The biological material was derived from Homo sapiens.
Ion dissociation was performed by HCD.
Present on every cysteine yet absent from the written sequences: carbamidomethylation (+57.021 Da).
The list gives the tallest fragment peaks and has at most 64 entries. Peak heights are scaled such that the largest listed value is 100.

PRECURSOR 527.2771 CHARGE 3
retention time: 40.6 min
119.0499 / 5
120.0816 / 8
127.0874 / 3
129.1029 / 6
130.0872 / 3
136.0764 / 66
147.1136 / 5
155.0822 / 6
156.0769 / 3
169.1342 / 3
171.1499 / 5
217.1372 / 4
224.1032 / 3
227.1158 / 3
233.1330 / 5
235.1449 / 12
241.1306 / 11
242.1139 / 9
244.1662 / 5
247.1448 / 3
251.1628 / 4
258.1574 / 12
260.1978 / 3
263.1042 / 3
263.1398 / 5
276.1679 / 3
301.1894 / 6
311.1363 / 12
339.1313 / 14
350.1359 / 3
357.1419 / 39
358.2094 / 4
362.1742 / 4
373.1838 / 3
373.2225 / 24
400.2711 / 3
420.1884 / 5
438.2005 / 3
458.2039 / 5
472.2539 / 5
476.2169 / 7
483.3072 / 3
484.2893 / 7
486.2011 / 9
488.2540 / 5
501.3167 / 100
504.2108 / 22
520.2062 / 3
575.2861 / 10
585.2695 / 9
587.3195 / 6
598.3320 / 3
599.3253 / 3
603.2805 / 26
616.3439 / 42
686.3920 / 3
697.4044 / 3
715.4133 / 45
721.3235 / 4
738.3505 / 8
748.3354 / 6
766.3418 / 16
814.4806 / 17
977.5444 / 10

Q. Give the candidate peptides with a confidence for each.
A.
  PGSDFVYVVDTRPK [0.99]

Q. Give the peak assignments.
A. 501.3167 y4 | 136.0764 imm Y | 715.4133 y6 | 616.3439 y5 | 357.1419 b4 | 603.2805 b6 | 504.2108 b5 | 814.4806 y7 | 766.3418 b7 | 339.1313 b4-H2O | 235.1449 VY-CO internal | 258.1574 TR internal | 977.5444 y8 | 575.2861 a6 | 242.1139 b3 | 486.2011 b5-H2O | 585.2695 b6-H2O | 120.0816 imm F | 738.3505 a7 | 484.2893 y4-NH3 | 476.2169 a5 | 155.0822 b2 | 129.1029 y1-H2O | 748.3354 b7-H2O | 472.2539 VDTR internal | 244.1662 y2 | 263.1398 VY internal | 147.1136 y1 | 362.1742 DFV internal | 251.1628 y4(2+) | 358.2094 y6(2+) | 224.1032 b3-H2O | 697.4044 y6-H2O | 373.1838 DTR internal | 598.3320 y5-H2O | 263.1042 DF internal | 350.1359 SDF internal | 400.2711 y3 | 247.1448 FV internal | 483.3072 y4-H2O | 130.0872 y1-NH3 | 127.0874 a2

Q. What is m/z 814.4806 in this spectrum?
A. Identity of m/z 814.4806: y7 - the last 7 residues (VVDTRPK), charge 1+.

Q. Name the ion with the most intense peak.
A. The ion observed at m/z 501.3167 is y4. It represents the last 4 residues (TRPK), charge 1+.

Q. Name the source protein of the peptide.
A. Phosphatidylinositol-3-phosphate phosphatase MTMR7 (MTMR7, Q9Y216), residues 231 to 244.